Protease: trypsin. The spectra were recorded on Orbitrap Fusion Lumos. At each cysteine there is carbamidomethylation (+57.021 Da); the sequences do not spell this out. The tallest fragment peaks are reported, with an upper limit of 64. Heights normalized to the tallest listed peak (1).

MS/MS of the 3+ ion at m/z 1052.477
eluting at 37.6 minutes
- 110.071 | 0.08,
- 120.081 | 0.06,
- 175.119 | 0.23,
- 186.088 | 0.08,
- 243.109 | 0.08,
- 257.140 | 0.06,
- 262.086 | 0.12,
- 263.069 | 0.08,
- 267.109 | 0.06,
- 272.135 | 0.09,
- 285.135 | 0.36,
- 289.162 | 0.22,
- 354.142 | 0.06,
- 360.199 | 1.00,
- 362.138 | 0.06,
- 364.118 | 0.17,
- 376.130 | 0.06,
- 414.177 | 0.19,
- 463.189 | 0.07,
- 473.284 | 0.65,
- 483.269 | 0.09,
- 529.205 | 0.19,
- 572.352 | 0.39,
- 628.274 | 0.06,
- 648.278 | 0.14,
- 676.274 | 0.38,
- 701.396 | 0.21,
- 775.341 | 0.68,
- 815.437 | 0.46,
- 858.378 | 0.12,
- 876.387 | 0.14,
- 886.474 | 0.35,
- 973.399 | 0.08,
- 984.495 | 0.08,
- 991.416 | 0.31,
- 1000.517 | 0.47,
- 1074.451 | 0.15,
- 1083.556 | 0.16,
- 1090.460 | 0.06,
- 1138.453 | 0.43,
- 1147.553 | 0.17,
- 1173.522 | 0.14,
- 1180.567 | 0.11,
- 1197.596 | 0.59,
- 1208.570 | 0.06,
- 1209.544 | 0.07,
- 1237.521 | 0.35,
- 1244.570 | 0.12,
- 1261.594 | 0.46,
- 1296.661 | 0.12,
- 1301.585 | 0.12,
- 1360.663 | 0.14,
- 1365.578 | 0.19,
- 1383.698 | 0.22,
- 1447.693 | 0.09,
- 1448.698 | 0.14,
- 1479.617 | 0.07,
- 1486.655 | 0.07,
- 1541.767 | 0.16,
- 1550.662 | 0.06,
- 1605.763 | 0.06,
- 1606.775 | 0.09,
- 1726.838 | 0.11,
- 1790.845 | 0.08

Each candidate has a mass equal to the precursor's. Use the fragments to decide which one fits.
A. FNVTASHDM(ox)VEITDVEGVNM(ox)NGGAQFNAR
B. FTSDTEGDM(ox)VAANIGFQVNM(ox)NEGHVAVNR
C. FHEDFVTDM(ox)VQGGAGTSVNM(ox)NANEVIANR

C = FHEDFVTDM(ox)VQGGAGTSVNM(ox)NANEVIANR. The b and y ion matches total 2 for A, 3 for B and 27 for C.

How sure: very strong, 99%
Marked peaks:
110.07 imm H
120.08 imm F
175.12 y1
186.09 int QG
243.11 int QGG
257.14 a2
262.09 int NM(ox)
263.07 int DM(ox)
267.11 int HE
272.14 y2-NH3
285.14 b2
289.16 y2
360.20 y3
362.14 int DM(ox)V
364.12 int TDM(ox)
376.13 int NM(ox)N
414.18 b3
463.19 int VTDM(ox)
473.28 y4
529.21 b4
572.35 y5
648.28 a5
676.27 b5
701.40 y6
775.34 b6
815.44 y7
858.38 b7-H2O
876.39 b7
886.47 y8
973.40 b8-H2O
991.42 b8
1000.52 y9
1074.45 b9-CH4SO
1083.56 y10-CH4SO
1138.45 b9
1147.55 y10
1173.52 b10-CH4SO
1197.60 y11-CH4SO
1237.52 b10
1244.57 y11-NH3
1261.59 y11
1296.66 y12-CH4SO
1301.59 b11-CH4SO
1360.66 y12
1365.58 b11
1383.70 y13-CH4SO
1447.69 y13
1448.70 y13 13C
1479.62 b13
1486.66 b14-CH4SO
1541.77 y15-CH4SO
1550.66 b14
1605.76 y15
1606.78 y15 13C
1726.84 y18-CH4SO
1790.85 y18